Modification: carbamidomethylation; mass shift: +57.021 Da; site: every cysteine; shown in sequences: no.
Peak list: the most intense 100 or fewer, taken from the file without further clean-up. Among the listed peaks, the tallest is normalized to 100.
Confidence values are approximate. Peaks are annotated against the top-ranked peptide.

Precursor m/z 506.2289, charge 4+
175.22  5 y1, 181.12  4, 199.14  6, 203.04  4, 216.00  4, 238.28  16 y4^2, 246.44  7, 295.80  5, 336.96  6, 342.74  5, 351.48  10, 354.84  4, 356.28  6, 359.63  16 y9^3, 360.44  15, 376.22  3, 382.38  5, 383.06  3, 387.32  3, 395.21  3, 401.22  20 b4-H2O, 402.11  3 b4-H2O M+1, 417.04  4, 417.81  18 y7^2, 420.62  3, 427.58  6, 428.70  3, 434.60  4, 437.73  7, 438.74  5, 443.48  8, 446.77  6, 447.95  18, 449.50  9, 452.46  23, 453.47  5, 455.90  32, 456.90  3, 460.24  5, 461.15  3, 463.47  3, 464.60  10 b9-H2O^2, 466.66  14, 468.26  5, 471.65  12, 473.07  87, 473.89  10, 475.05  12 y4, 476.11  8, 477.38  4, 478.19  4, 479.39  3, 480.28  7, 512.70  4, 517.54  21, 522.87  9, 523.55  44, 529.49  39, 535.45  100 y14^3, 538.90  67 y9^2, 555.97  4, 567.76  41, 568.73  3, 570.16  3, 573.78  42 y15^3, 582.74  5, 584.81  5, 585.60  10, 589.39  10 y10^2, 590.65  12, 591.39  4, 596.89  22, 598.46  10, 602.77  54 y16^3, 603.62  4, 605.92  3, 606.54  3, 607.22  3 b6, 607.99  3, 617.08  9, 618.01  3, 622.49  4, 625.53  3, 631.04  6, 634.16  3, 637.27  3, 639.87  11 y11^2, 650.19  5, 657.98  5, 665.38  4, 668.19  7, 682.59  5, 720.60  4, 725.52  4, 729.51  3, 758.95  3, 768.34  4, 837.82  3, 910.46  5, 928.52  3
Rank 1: ESSDSTHTTIEDEDTKAR
Estimated probability: 99%
Not ruled out: -
Modifications: none | Elemental formula: C79H128N24O38 | Error: +2.2 ppm | Bond coverage: 10 of 17 | Taxon: Bos taurus | Stretches of unproven order: E1-S2, S5-T6, I10-E11, D12-D14, T15-A17

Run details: The sample was obtained from Bos taurus. Sample details: material: brain cortex; health: healthy; treatment: adult (7-12 years). Enzyme used for proteolysis: trypsin. Instrument and fragmentation method: LTQ Orbitrap, CID. Fragment tolerance: 0.5 m/z.